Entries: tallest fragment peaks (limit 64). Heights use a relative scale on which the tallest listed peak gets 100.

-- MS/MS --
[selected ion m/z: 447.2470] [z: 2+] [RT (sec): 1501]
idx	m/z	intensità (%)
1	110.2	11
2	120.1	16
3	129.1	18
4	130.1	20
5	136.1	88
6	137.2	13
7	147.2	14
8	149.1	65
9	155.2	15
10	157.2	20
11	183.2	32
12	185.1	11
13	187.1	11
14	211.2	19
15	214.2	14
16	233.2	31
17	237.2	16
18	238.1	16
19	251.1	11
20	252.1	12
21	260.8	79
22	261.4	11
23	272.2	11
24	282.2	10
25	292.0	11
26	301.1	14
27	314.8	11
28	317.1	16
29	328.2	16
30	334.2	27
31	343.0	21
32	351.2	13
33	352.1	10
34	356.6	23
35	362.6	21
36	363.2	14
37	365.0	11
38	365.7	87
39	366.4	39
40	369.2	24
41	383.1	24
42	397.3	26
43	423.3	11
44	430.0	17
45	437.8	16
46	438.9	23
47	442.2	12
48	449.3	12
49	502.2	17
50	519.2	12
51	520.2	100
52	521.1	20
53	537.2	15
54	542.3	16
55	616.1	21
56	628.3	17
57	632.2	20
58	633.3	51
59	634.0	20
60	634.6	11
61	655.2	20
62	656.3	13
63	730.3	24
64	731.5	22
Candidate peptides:
1. YPIHTPR(+10) 99%
PTMs: a heavy SILAC label on R7
Molecular formula: C35[13C]6H62N8[15N]4O10
Calculated mass: 892.4795 Da
Mass error: -0.0 ppm
Explained intensity: 29%
Interpreted peaks: y1+ at 185.1; y4++ at 260.8; y2+ at 282.2; y6++ at 365.7; y3+ at 383.1; y4-H2O+ at 502.2; y4+ at 520.2; y4+ isotope at 521.1; y5+ at 633.3; y6+ at 730.3

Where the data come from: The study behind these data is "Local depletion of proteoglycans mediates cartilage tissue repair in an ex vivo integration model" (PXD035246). Material from Sus scrofa domesticus was analysed. Sample conditions: material: articular cartilage explant; medium: SILAC DMEM with 10% dialyzed FBS, heavy arginine and lysine. Proteolytic enzyme: trypsin. Acquisition details: instrument Orbitrap Fusion Lumos, fragmentation HCD. Fragment masses are of low resolution, good to about 0.5 m/z.